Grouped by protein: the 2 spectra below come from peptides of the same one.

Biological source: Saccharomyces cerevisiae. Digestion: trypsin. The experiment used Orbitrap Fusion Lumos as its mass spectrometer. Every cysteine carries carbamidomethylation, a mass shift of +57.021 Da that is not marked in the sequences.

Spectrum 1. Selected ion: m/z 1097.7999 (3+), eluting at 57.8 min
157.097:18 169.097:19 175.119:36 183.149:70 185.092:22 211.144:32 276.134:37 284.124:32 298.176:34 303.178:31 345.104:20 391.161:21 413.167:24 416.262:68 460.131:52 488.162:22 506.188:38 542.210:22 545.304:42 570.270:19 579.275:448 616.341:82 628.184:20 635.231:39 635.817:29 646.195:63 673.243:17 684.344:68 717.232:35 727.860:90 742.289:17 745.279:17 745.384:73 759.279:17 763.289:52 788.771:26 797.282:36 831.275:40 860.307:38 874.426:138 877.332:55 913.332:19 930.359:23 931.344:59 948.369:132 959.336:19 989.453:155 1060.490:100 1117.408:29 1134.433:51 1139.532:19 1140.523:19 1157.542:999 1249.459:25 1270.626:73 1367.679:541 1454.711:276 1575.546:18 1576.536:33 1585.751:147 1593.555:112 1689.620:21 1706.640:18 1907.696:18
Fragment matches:
- 175.119: y1
- 303.178: y2
- 416.262: y3
- 545.304: y4
- 616.341: y5
- 745.384: y6
- 874.426: y7
- 989.453: y8
- 1060.490: y9
- 1157.542: y10
- 579.275: y10++
- 1270.626: y11
- 635.817: y11++
- 1367.679: y12
- 684.344: y12++
- 1454.711: y13
- 727.860: y13++
- 1585.751: y14
- 276.134: b2
- 391.161: b3
- 506.188: b4
- 635.231: b5
- 763.289: b6
- 877.332: b7
- 948.369: b8
- 1134.433: b10
- 1249.459: b11
- 1593.555: b14
- 1706.640: b15
- 1139.532: y10-H2O
- 1140.523: y10-NH3
- 570.270: y10-H2O++
- 745.279: b6-H2O
- 860.307: b7-NH3
- 930.359: b8-H2O
- 931.344: b8-NH3
- 1117.408: b10-NH3
- 1575.546: b14-H2O
- 1576.536: b14-NH3
- 1689.620: b15-NH3
- 1907.696: b17-NH3
- 157.097: int SP-CO
- 169.097: int PA
- 183.149: int PL-CO
- 185.092: int SP
- 211.144: int PL
- 284.124: int PAD
- 298.176: int SPL
- 345.104: int DDN
- 413.167: int PADE
- 460.131: int DDND
- 488.162: int QDDE
- 542.210: int PADEE
Candidate peptides:
#1 FQDDEQNAGEDDNDIMSPLPADEEAELQR (prob. 99%)

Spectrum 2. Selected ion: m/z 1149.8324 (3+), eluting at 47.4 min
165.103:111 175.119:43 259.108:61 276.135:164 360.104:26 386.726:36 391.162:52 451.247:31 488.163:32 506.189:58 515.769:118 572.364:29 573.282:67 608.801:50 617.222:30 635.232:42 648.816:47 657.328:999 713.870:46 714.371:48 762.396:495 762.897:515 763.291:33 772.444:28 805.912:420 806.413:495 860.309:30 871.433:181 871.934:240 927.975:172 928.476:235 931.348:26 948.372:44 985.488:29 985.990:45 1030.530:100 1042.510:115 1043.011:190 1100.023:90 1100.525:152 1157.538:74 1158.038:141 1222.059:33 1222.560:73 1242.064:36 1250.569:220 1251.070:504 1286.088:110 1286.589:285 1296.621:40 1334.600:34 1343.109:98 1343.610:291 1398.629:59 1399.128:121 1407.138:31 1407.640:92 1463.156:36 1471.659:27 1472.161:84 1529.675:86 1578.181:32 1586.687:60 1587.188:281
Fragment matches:
- 175.119: y1
- 572.364: y4
- 772.444: y6
- 386.726: y6++
- 451.247: y7++
- 1030.530: y8
- 515.769: y8++
- 573.282: y9++
- 608.801: y10++
- 657.328: y11++
- 713.870: y12++
- 762.396: y13++
- 805.912: y14++
- 871.433: y15++
- 927.975: y16++
- 985.488: y17++
- 1042.510: y18++
- 1100.023: y19++
- 1157.538: y20++
- 1222.059: y21++
- 1250.569: y22++
- 1286.088: y23++
- 1343.109: y24++
- 1407.138: y25++
- 1471.659: y26++
- 1586.687: y28++
- 276.135: b2
- 391.162: b3
- 506.189: b4
- 635.232: b5
- 763.291: b6
- 948.372: b8
- 1296.621: y11-NH3
- 648.816: y11-NH3++
- 1242.064: y22-NH3++
- 1334.600: y24-NH3++
- 1398.629: y25-NH3++
- 1463.156: y26-NH3++
- 1578.181: y28-NH3++
- 259.108: b2-NH3
- 617.222: b5-H2O
- 860.309: b7-NH3
- 931.348: b8-NH3
- 360.104: int DDE
- 488.163: int QDDE
- 714.371: y12++ isotope
- 762.897: y13++ isotope
- 806.413: y14++ isotope
- 871.934: y15++ isotope
- 928.476: y16++ isotope
- 985.990: y17++ isotope
- 1043.011: y18++ isotope
- 1100.525: y19++ isotope
- 1158.038: y20++ isotope
- 1222.560: y21++ isotope
- 1251.070: y22++ isotope
- 1286.589: y23++ isotope
- 1343.610: y24++ isotope
- 1399.128: y25-NH3++ isotope
- 1407.640: y25++ isotope
- 1472.161: y26++ isotope
Candidate peptides:
#1 FQDDEQNAGEDDNDIMSPLPADEEAELQRR (prob. 99%)

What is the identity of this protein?
DNA replication licensing factor MCM3 (MCM3, P24279).

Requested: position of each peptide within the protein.
FQDDEQNAGEDDNDIMSPLPADEEAELQR (808-836), FQDDEQNAGEDDNDIMSPLPADEEAELQRR (808-837).

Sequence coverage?
Residue count: 30 covered of 971 total (3%).